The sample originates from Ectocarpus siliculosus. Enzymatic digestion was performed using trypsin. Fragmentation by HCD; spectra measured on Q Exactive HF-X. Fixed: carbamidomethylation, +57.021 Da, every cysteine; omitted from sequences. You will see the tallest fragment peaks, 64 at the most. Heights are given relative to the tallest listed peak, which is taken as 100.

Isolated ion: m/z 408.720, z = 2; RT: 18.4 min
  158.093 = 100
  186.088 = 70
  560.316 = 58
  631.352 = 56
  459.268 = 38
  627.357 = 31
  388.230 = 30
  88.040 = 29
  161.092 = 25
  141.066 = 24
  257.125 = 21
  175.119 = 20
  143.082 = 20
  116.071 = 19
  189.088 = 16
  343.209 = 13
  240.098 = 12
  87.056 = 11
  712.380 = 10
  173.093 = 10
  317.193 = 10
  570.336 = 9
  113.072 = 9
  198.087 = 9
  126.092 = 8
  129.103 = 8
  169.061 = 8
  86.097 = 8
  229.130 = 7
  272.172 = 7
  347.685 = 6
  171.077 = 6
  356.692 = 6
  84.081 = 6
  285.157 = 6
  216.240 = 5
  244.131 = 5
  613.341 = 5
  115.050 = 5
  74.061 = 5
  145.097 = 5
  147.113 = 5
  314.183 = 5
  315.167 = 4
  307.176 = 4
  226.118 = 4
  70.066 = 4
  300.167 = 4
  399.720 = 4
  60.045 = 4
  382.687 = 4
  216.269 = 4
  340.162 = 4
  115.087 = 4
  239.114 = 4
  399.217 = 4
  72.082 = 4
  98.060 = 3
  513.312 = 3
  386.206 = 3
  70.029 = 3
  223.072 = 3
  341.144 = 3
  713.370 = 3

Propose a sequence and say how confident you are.
NAATAAAAR
ID confidence: 99%
Other contenders: -

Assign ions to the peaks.
74.061,imm(T)
87.056,a1
115.087,internal-AA-CO
143.082,internal-AA
145.097,internal-AT-CO
158.093,a2
169.061,b2-NH3
173.093,internal-AT
175.119,y1
186.088,b2
226.118,internal-AAT-H2O
229.130,a3
239.114,b3-H2O
240.098,b3-NH3
244.131,internal-AAT
257.125,b3
285.157,internal-AAAA
300.167,y3-NH3
307.176,y7-H2O++
315.167,internal-AATA
317.193,y3
340.162,b4-H2O
341.144,b4-NH3
388.230,y4
459.268,y5
560.316,y6
613.341,y7-H2O
631.352,y7

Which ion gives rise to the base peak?
The peak at m/z 158.093 is the ion a2, which here means the first 2 residues (NA), charge 1+, minus CO.